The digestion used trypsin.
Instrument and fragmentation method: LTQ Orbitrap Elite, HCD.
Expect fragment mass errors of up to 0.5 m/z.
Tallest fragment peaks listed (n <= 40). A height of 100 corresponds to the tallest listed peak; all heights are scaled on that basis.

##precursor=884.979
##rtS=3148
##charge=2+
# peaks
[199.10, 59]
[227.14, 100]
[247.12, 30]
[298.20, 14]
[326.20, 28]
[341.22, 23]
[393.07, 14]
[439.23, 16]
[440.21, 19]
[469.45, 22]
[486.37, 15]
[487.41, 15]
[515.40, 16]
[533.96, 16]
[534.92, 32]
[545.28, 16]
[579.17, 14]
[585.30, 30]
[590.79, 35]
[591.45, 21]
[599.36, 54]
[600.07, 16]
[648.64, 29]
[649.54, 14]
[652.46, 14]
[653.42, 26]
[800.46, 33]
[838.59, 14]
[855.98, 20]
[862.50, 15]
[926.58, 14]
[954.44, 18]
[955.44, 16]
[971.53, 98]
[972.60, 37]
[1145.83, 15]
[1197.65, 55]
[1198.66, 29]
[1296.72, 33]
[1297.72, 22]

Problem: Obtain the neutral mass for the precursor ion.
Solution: 1767.943 Da; that is (m/z − 1.00728) times 2.

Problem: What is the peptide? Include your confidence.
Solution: VGLAQALM[Oxidation]GNPEVLILD
Match confidence: high
Could also be: none

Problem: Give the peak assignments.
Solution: 971.53 = b(10) | 1197.65 = b(12) | 972.60 = b(10) iso1 | 1296.72 = b(13) | 800.46 = b(8) | 247.12 = y(2) | 1198.66 = b(12) iso1 | 653.42 = b(7) | 341.22 = b(4) | 1297.72 = b(13) iso1 | 469.45 = b(5) | 954.44 = b(10)-NH3

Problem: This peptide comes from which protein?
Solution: ABC transporter related (Ccel_0295, B8I5A2, Ruminiclostridium cellulolyticum), residues 141 to 157.